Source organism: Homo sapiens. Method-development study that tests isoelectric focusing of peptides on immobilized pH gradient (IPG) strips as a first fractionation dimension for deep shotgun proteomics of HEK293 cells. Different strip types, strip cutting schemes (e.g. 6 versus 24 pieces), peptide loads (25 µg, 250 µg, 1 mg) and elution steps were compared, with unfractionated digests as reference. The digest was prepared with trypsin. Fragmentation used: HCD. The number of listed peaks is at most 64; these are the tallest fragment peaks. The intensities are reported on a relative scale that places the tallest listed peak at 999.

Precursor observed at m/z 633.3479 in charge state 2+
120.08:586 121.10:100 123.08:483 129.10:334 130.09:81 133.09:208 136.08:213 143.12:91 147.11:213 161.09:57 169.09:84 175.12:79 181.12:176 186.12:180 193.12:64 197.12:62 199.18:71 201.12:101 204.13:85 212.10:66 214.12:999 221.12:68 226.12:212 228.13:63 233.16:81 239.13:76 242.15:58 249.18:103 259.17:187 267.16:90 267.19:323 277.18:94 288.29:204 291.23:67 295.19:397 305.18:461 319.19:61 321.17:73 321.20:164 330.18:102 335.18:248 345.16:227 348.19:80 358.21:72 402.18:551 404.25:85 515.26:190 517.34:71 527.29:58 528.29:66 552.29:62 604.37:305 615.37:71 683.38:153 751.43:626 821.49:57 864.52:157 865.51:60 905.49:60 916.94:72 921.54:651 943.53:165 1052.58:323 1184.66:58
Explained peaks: 147.11 y1 +K, 204.13 y2 +G, 305.18 y3 +T, 404.25 y4 +V, 517.34 y5 +L, 604.37 y6 +S, 751.43 y7 +F, 864.52 y8 +I, 921.54 y9 +G, 1052.58 y10 +M, 214.12 b2 +[Carbamyl]-AV, 345.16 b3 +M, 402.18 b4 +G, 515.26 b5 +I, 129.10 y1-H2O, 130.09 y1-NH3, 186.12 a2, 201.12 internal SL, 330.18 internal IFS-H2O, 348.19 internal IFS, 120.08 immonium F
Proposed sequence: [Carbamyl]-AVMGIFSLVTGK
Posterior probability: 0.99
Elemental formula: C57H96N14O16S; Calculated mass: 1264.6849 Da; Mass error: -2.9 ppm; Bonds covered: 10 of 11; Protein match: Glutamine-dependent NAD(+) synthetase (NADSYN1, Q6IA69); Taxon: Homo sapiens; Observed mass: 1264.681 Da; Order not fixed by the main ion series: A1-V2